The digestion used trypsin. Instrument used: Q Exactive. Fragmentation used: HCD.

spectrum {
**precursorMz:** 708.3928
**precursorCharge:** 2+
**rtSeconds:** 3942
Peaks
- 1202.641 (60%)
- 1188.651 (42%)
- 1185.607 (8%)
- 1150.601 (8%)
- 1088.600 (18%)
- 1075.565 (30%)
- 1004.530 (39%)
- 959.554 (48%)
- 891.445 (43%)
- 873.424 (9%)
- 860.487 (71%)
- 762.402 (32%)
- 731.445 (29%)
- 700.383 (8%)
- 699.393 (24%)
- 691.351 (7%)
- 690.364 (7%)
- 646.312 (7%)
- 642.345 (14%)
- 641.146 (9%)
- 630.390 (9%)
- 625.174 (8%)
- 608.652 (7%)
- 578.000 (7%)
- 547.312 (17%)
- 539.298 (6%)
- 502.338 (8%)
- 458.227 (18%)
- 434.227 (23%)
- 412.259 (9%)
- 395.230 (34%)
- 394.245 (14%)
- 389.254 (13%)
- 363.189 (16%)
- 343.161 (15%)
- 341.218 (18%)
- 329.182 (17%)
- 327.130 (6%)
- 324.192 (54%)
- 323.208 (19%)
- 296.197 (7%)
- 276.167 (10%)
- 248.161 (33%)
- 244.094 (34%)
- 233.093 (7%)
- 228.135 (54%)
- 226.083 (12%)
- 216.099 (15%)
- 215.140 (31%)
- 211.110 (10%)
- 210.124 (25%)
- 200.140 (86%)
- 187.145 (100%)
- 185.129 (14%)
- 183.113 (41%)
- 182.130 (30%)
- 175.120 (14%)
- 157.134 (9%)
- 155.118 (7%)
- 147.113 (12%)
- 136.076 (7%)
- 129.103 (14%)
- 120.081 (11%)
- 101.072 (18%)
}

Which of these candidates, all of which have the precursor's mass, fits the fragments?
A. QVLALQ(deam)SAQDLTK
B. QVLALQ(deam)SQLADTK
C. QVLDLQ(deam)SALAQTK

QVLALQ(deam)SQLADTK, choice B.

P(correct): 99%
Peak annotations: a2 (200.140); b3-NH3 (324.192); b2 (228.135); y8 (891.445); y11 (1188.651); y9 (1004.530); b4-NH3 (395.230); y2 (248.161); y7 (762.402); y10 (1075.565); b2-H2O (210.124); precursor-H2O 2+ (699.393); y4 (434.227); b3-H2O (323.208); b3 (341.218); int LQ(deam)SQ (458.227); a1 (101.072); y6-H2O 2+ (329.182); y5 (547.312); y3 (363.189); int SQ (216.099); y1-H2O (129.103); int LA (185.129); b4-H2O (394.245); y1 (147.113); b2-NH3 (211.110); b4 (412.259); int LA-CO (157.134)